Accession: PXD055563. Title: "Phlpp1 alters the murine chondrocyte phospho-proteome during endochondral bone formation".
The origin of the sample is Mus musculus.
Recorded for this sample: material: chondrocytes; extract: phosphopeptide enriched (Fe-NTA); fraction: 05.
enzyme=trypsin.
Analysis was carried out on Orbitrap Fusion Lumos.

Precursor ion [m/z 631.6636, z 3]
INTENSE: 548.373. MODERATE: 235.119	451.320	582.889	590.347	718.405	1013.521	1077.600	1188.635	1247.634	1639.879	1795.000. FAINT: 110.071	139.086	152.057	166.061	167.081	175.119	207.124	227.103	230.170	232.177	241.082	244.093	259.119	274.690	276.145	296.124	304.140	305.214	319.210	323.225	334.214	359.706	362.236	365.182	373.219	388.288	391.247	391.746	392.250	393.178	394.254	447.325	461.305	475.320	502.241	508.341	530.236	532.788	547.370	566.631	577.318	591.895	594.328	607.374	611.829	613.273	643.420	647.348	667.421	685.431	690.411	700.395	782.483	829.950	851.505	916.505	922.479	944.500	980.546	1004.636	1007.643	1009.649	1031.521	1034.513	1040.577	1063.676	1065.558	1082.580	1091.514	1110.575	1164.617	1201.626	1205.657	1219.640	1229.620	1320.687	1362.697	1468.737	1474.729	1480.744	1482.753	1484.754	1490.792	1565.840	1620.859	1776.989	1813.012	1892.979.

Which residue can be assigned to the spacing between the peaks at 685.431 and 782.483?
Observed 97.052, residue mass 97.053, matched to proline (P).

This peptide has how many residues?
Residue count: 11.

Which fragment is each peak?
imm. H (110.071), internal PH-CO (207.124), internal PE (227.103), internal PH (235.119), internal DQ (244.093), y2(2+) (274.690), tag ion (305.214), b1 (362.236), y4(2+) (391.746), a2 (447.325), y1 (451.320), b2 (475.320), y2 (548.373), b3 (590.347), y3-H2O (667.421), y3 (685.431), a4 (690.411), b4-H2O (700.395), b4 (718.405), y4 (782.483), y5-H3PO4 (851.505), a6 (916.505), b6 (944.500), y6-H3PO4 (980.546), b7-H3PO4 (1013.521), y7-H3PO4 (1077.600), b8-H3PO4 (1110.575), y8-H3PO4 (1205.657), b9-H3PO4 (1247.634), y9-H3PO4 (1320.687), p (1892.979)

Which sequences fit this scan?
1. (tmtpro)-GLDQPES(ph)PHPK(tmtpro) (99%)

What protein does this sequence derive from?
General transcription factor 3C polypeptide 2 (Gtf3c2, Q8BL74), residues 157 to 167 (not unique: other genes encoding it, 1).

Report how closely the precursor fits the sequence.
Compared with the calculated m/z (631.6636), the error amounts to 0.0 ppm.

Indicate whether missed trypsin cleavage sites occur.
No site was missed.